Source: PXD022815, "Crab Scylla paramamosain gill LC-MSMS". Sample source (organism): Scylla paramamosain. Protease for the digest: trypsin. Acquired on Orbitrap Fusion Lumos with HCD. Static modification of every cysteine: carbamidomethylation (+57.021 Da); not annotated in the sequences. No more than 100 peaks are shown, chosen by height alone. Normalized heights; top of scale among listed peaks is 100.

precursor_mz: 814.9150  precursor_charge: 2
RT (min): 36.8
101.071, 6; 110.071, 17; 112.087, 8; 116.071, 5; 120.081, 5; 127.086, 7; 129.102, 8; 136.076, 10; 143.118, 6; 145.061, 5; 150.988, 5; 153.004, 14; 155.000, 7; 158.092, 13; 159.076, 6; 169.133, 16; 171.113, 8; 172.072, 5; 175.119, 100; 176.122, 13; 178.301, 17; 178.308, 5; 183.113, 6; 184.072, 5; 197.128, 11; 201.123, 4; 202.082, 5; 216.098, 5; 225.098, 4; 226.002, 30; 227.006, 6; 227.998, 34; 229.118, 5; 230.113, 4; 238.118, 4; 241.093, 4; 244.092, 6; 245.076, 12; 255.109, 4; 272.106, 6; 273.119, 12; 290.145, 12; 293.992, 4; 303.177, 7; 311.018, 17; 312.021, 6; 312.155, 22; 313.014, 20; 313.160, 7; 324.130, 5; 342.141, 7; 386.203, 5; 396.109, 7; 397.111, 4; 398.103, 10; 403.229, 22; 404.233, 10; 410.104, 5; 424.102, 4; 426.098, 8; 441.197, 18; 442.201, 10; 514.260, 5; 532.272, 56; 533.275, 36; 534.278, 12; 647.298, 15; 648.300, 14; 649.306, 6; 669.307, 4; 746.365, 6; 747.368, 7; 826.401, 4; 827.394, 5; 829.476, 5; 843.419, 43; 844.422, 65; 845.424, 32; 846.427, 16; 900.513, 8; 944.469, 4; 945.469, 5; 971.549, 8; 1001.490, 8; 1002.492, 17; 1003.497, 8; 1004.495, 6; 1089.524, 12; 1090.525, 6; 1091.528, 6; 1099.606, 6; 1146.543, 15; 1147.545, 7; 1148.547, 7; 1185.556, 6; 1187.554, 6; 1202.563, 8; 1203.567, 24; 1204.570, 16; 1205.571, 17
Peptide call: NEGGTAQAAAIIEVER 99%
Modifications: none; Chemical formula: C67H113N21O26; Calculated mass: 1627.8166 Da; Mass error: -0.7 ppm; Bond coverage: 8 of 15; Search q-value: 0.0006; Taxon: Scylla paramamosain; Neutral mass: 1627.815 Da; Order taken from the database: N1-E2, G3-A6, A10-I12, V14-E15
Labelled peaks:
101.071	Q immonium
112.087	R-NH3 immonium
158.092	y_1-NH3
175.119	y_1
176.122	y_1 isotope
216.098	a_2
230.113	internal GTA
244.092	b_2
273.119	a_3
386.203	y_3-NH3
403.229	y_3
404.233	y_3 isotope
514.260	y_4-H2O
532.272	y_4
533.275	y_4 isotope
534.278	y_4 2nd isotope
829.476	y_7
900.513	y_8
971.549	y_9
1099.606	y_10